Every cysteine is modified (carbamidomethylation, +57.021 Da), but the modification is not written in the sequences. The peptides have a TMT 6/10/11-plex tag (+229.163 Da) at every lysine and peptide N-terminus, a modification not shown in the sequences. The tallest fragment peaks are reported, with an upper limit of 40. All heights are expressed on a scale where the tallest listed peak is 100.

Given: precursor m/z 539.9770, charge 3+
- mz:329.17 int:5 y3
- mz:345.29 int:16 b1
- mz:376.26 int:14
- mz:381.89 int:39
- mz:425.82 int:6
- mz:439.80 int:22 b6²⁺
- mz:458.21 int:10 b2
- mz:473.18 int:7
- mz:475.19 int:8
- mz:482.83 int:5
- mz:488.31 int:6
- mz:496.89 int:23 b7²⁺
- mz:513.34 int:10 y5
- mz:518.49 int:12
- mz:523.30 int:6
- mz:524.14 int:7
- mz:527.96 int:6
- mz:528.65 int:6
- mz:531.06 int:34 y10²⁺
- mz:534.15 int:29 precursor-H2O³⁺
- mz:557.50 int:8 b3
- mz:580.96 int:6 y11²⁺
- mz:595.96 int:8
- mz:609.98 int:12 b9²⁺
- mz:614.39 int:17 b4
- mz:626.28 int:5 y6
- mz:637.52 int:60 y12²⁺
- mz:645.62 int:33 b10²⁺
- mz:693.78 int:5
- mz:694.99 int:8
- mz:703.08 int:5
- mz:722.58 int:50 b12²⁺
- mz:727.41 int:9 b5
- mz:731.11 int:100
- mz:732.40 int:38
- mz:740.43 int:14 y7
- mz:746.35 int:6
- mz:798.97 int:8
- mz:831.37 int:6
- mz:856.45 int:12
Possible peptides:
1. DLVGIENLIAPGR with a sodium ion in place of a proton (+21.982 Da); the site is not settled [90%]
Protein: FERM, ARHGEF and pleckstrin domain-containing protein 2 (FARP2, O94887)
Protein positions: 742-754
Protein's organism: Homo sapiens

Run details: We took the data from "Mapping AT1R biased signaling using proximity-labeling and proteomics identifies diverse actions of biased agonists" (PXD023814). The biological material was derived from Homo sapiens. Proteins were digested with trypsin. Fragmentation type: CID. Expect fragment mass errors of up to 0.5 m/z.